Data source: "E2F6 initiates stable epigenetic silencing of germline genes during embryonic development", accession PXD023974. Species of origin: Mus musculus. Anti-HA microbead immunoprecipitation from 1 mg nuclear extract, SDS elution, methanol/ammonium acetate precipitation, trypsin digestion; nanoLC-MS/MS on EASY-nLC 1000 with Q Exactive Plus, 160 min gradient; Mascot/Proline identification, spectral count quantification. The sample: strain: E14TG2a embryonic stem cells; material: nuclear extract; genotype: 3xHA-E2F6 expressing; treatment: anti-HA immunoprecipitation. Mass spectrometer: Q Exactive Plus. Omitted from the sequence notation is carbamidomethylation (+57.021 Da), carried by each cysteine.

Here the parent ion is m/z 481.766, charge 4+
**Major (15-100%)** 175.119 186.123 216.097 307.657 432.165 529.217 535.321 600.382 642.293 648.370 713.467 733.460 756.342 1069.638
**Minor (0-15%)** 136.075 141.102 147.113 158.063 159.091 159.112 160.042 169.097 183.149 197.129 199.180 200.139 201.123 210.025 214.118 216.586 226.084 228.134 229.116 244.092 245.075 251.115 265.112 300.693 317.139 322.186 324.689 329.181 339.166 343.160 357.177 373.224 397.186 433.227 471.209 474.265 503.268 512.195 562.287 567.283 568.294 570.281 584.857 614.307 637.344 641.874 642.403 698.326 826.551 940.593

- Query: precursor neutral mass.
  1923.035 Da; that is (m/z − 1.00728) times 4.

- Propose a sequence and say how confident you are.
  CRDPINVENLLPSKIR (secure)

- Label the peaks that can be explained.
  175.12 is y1+ | 600.38 is y5+ | 300.69 is y5++ | 713.47 is y6+ | 826.55 is y7+ | 940.59 is y8+ | 1069.64 is y9+ | 535.32 is y9++ | 584.86 is y10++ | 641.87 is y11++ | 317.14 is b2+ | 432.17 is b3+ | 216.59 is b3++ | 529.22 is b4+ | 265.11 is b4++ | 756.34 is b6+ | 200.14 is y3-NH3++ | 512.20 is b4-NH3+ | 186.12 is internal-NV-CO | 201.12 is internal-VE-CO | 214.12 is internal-NV | 216.10 is internal-EN-CO | 226.08 is internal-EN-H2O | 228.13 is internal-IN | 229.12 is internal-VE | 244.09 is internal-EN | 339.17 is internal-ENL-H2O | 343.16 is internal-NVE | 357.18 is internal-ENL

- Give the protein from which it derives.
  Transcription factor E2F6 (E2f6, O54917), residues 26 to 41.

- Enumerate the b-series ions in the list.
  b2, b3, b4 and b6.

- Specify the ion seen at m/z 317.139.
  That peak, m/z 317.139, is b2+: the first 2 residues (CR), charge 1+.